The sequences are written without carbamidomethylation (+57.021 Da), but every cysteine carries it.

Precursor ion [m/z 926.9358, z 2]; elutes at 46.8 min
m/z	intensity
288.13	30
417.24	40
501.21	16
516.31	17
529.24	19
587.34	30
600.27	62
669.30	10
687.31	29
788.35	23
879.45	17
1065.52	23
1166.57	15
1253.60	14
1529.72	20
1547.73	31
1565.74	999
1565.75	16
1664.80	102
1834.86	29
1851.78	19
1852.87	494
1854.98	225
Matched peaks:
417.24,y3 +ELR
516.31,y4 +V
587.34,y5 +A
879.45,y7 +YE
1065.52,y9 +GE
1166.57,y10 +T
1253.60,y11 +S
1565.75,y15
1664.80,y16 +V
288.13,b3 +GMV
529.24,b6 +PSG
600.27,b7 +A
687.31,b8 +S
788.35,b9 +T
1547.73,y15-H2O
669.30,b8-H2O
1852.87,prec
Proposed sequence: GMVPSGASTGEYEAVELR [0.99]
Formula: C78H125N21O29S; Calculated monoisotopic mass: 1851.8673 Da; Mass error: -5.5 ppm; Matched intensity: 43%; Measured neutral mass: 1851.857 Da

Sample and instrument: Proteolysis: trypsin.